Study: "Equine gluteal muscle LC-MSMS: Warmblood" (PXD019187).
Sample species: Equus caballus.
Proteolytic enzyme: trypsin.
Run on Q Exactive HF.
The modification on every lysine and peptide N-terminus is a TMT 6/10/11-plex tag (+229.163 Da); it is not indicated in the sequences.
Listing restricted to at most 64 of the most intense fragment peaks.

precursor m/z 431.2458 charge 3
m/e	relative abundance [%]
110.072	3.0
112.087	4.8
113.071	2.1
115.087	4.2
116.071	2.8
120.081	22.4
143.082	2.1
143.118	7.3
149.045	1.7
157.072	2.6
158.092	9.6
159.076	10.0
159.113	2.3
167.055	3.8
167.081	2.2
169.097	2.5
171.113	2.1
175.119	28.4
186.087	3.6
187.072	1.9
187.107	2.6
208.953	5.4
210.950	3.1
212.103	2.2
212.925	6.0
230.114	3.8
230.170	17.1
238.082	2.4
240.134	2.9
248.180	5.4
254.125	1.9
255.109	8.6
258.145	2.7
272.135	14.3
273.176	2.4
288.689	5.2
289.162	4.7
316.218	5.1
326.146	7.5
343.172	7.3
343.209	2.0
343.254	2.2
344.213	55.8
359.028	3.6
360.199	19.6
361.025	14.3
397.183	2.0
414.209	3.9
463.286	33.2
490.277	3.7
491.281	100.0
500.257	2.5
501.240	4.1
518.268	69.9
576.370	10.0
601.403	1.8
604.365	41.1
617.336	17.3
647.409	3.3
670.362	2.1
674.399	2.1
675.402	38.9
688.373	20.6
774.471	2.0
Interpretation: NFIAVSAANR
Certainty: 99%
Formula: C54[13C]4H95N16[15N]O16
Theoretical neutral mass: 1290.7247 Da
Error: -7.1 ppm
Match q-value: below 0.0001
Protein: Myosin light chain kinase 2, skeletal/cardiac muscle (MYLK2, A0A3Q2HGJ6)
Residues: 878-887
Observed mass: 1290.716 Da
Residues whose order the peaks leave open: S6-A7
Ions assigned:
m/z 175.119: y1
m/z 289.162: y2
m/z 360.199: y3
m/z 518.268: y5
m/z 617.336: y6
m/z 688.373: y7
m/z 344.213: b1
m/z 491.281: b2
m/z 604.365: b3
m/z 675.402: b4
m/z 774.471: b5
m/z 158.092: y1-NH3
m/z 272.135: y2-NH3
m/z 343.172: y3-NH3
m/z 414.209: y4-NH3
m/z 500.257: y5-H2O
m/z 501.240: y5-NH3
m/z 670.362: y7-H2O
m/z 316.218: a1
m/z 463.286: a2
m/z 576.370: a3
m/z 647.409: a4
m/z 115.087: int. AA-CO
m/z 143.082: int. AA
m/z 143.118: int. AV-CO
m/z 159.076: int. SA
m/z 159.113: int. VS-CO
m/z 169.097: int. VS-H2O
m/z 171.113: int. AV
m/z 186.087: int. AN
m/z 187.107: int. VS
m/z 212.103: int. SAA-H2O
m/z 230.114: int. SAA
m/z 240.134: int. AVS-H2O
m/z 258.145: int. AVS
m/z 112.087: immonium R-NH3
m/z 120.081: immonium F
m/z 230.170: whole tag